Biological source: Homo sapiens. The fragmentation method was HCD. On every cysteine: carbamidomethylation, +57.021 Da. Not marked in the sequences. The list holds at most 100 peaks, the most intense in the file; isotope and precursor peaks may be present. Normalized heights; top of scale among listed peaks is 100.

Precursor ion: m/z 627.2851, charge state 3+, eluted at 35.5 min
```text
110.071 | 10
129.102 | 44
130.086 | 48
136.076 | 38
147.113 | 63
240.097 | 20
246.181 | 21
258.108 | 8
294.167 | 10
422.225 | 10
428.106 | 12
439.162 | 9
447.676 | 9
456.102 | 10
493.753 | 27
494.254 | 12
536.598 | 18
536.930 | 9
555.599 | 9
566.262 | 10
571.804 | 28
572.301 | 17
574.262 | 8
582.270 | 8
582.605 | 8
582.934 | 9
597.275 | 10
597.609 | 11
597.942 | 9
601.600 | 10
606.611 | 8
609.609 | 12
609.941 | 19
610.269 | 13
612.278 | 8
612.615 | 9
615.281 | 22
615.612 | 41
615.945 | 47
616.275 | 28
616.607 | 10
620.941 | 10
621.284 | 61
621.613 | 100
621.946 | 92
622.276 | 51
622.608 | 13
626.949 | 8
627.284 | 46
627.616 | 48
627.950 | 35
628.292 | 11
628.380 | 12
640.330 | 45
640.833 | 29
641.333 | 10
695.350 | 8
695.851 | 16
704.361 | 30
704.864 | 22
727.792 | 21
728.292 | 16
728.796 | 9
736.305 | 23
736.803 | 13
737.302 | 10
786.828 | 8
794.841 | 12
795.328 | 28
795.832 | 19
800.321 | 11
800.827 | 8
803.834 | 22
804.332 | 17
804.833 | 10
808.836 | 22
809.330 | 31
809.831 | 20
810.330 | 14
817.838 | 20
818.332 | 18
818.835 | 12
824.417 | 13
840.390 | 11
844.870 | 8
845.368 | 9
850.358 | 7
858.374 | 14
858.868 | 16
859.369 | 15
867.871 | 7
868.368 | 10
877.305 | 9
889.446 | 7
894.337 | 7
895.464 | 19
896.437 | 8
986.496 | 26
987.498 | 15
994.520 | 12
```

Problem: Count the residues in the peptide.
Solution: It contains 15 residues.

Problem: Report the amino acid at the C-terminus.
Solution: K, that is, lysine.

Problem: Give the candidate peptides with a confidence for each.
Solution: (+43.01)-N(+0.98)GPCQHRPPYYGYVK
Estimated probability: 90%
Alternative assignments: none

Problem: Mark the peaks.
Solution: {"621.61": "p-NH3+++", "621.95": "p-NH3+++ 13C", "147.11": "y1+", "621.28": "p-H2O+++", "622.28": "p-NH3+++ 13C2", "627.62": "p+++ 13C", "130.09": "y1-NH3+", "627.28": "p+++", "640.33": "y10++", "129.10": "y1-H2O+", "136.08": "immonium Y", "627.95": "p+++ 13C2", "809.33": "b13-NH3++", "704.36": "y11++", "640.83": "y10++ 13C", "571.80": "y9++", "493.75": "y8++", "986.50": "y8+", "736.31": "b12++", "808.84": "b13-H2O++", "704.86": "y11++ 13C", "246.18": "y2+", "727.79": "b12-NH3++", "817.84": "b13++", "809.83": "b13-NH3++ 13C", "572.30": "y9++ 13C", "858.87": "b14-NH3++", "728.29": "b12-NH3++ 13C", "695.85": "y11-NH3++", "859.37": "b14-NH3++ 13C", "987.50": "y8+ 13C", "858.37": "b14-H2O++", "810.33": "b13-NH3++ 13C2", "736.80": "b12++ 13C", "622.61": "p-NH3+++ 13C3", "494.25": "y8++ 13C", "422.23": "internal-QHR", "110.07": "immonium H", "737.30": "b12++ 13C2", "641.33": "y10++ 13C2", "294.17": "internal-HR", "728.80": "b12-NH3++ 13C2", "889.45": "y7+"}